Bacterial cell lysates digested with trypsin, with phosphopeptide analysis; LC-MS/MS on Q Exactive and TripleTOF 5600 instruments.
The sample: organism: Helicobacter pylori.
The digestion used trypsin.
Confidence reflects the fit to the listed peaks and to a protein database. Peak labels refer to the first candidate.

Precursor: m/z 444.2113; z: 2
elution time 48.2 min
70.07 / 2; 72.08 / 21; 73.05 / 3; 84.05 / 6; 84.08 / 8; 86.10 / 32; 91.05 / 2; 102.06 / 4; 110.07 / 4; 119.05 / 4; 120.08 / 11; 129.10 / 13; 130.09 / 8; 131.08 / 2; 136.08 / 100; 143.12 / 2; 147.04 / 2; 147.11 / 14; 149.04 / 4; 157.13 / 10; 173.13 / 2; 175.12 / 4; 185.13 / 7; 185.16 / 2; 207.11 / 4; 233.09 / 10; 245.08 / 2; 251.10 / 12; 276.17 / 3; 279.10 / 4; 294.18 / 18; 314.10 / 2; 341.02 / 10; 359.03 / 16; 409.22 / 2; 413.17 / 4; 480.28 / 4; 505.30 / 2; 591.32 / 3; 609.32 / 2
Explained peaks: 72.08: V immonium, 84.05: E-H2O immonium, 84.08: K-NH3 immonium, 102.06: E immonium, 120.08: F immonium, 129.10: y_1-H2O+, 130.09: y_1-NH3+, 136.08: Y immonium, 147.11: y_1+, 245.08: internal-DE, 251.10: a_2+, 276.17: y_2-H2O+, 279.10: b_2+, 294.18: y_2+, 480.28: y_4+, 591.32: y_5-H2O+, 609.32: y_5+
Shortlist:
1. YDESVFK (high, 98%)
Theoretical neutral mass: 886.4072 Da; Precursor mass error: +0.9 ppm; Explained intensity: 64%; Backbone bonds with an ion: 4 of 6; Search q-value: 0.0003; Precursor neutral mass: 886.408 Da